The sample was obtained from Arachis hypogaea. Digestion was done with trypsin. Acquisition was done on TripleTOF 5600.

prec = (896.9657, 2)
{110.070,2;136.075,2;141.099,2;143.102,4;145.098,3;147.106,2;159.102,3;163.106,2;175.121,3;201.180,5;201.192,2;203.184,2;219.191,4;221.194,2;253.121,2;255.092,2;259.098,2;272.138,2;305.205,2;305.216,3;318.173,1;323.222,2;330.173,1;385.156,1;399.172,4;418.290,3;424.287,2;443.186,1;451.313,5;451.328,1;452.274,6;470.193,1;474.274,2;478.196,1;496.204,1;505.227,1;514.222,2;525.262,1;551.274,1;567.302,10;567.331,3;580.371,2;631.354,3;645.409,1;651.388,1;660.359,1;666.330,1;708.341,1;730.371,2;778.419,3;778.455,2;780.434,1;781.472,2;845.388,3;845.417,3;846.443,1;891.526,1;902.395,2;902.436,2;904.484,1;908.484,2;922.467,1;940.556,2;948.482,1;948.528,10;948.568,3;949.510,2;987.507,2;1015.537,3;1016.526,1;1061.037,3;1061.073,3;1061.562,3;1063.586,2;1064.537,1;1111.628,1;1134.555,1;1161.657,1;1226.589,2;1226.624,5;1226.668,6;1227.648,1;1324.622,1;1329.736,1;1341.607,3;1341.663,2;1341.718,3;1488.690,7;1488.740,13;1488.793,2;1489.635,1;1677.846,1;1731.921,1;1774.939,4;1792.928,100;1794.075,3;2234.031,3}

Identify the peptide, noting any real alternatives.
[+304.2054]-FDYDGIFGTALNR
Assignment confidence: near certain

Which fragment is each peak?
175.12 y1+ | 631.35 y6+ | 778.42 y7+ | 948.53 y9+ | 1226.62 y11+ | 1341.66 y12+ | 452.27 b1+ | 567.30 b2+ | 730.37 b3+ | 845.39 b4+ | 902.44 b5+ | 272.14 y2-NH3+ | 1324.62 y12-NH3+ | 424.29 a1+ | 1792.93 prec+ | 136.08 imm(Y)